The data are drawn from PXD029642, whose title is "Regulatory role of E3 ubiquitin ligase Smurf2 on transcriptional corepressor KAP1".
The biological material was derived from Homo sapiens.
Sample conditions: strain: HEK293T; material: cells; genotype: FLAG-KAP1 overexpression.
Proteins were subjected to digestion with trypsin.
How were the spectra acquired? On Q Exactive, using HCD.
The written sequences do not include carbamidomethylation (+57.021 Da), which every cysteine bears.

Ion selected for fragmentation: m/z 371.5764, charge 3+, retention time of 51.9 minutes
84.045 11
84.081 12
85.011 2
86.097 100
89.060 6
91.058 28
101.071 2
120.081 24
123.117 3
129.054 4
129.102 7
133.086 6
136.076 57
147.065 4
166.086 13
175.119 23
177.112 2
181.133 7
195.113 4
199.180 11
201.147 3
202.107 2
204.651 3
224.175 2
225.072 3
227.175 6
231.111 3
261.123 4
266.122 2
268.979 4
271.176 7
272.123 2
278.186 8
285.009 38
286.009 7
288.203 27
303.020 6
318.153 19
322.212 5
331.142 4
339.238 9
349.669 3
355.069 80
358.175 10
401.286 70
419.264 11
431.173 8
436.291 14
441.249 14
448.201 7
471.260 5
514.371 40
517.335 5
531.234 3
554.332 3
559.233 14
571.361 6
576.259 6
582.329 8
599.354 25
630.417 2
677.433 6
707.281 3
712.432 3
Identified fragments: 175.119 y1 +R | 288.203 y2 +L | 401.286 y3 +I | 201.147 y3++ | 514.371 y4 +I | 677.433 y5 +Y | 339.238 b3 +KLP | 436.291 b4 +P | 599.354 b5 +Y | 712.432 b6 +I | 271.176 y2-NH3 | 224.175 b2-H2O | 322.212 b3-NH3 | 419.264 b4-NH3 | 582.329 b5-NH3 | 571.361 a5 | 195.113 int PP | 199.180 int II-CO | 227.175 int II | 261.123 int PY | 358.175 int PPY | 471.260 int LPPY | 84.081 imm K-NH3 | 86.097 imm L/I | 136.076 imm Y
What it could be:
  KLPPYIILR | firm, 99%
PTMs: none
Elemental formula: C55H93N13O11
Monoisotopic mass: 1111.7118 Da
Intensity explained: 56%
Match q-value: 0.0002
Protein match: Pogo transposable element with KRAB domain (POGK, Q9P215)
Position in protein: 410-418
Taxon: Homo sapiens
Observed mass: 1111.707 Da
Order not shown by the fragments: K1-P3